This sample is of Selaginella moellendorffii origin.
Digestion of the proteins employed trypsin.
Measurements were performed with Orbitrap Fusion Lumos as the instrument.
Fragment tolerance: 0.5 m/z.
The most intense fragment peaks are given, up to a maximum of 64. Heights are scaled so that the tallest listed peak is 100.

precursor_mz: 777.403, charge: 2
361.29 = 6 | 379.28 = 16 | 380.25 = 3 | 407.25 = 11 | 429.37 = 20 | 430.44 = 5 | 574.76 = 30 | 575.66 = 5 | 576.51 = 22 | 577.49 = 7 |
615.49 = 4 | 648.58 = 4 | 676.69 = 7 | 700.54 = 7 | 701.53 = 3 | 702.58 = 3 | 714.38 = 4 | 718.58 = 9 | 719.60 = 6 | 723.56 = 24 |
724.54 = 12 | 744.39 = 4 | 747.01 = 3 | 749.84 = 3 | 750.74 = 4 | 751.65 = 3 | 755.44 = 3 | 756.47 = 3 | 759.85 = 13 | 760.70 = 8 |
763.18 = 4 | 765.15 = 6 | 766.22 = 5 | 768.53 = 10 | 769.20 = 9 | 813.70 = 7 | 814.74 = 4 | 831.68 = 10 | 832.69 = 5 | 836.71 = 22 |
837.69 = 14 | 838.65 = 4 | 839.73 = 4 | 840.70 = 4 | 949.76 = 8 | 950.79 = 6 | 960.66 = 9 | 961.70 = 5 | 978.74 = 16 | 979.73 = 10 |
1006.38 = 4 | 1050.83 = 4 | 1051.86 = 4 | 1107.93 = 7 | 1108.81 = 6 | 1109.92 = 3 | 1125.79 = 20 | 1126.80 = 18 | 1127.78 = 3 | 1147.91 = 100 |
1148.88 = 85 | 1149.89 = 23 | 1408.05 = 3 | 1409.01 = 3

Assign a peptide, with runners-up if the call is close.
SDGFPTLLFFPANK
Match confidence: confident
Close rivals: none found

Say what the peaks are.
379.28 = a4+ | 407.25 = b4+ | 429.37 = y4+ | 430.44 = y4+ isotope | 574.76 = y10++ | 576.51 = y5+ | 676.69 = y12++ | 700.54 = b7-H2O+ | 701.53 = b7-H2O+ isotope | 718.58 = b7+ | 723.56 = y6+ | 724.54 = y6+ isotope | 768.53 = precursor-H2O++ | 813.70 = b8-H2O+ | 814.74 = b8-H2O+ isotope | 831.68 = b8+ | 832.69 = b8+ isotope | 836.71 = y7+ | 837.69 = y7+ isotope | 949.76 = y8+ | 960.66 = b9-H2O+ | 961.70 = b9-H2O+ isotope | 978.74 = b9+ | 979.73 = b9+ isotope | 1050.83 = y9+ | 1125.79 = b10+ | 1147.91 = y10+ | 1148.88 = y10+ isotope

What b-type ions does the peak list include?
b4, b7, b8, b9 and b10.

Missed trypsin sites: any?
Zero.

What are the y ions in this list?
y4, y5, y6, y7, y8, y9, y10 and y12.

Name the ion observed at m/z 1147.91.
At m/z 1147.91 the ion is y10+, which denotes the last 10 residues (PTLLFFPANK), charge 1+.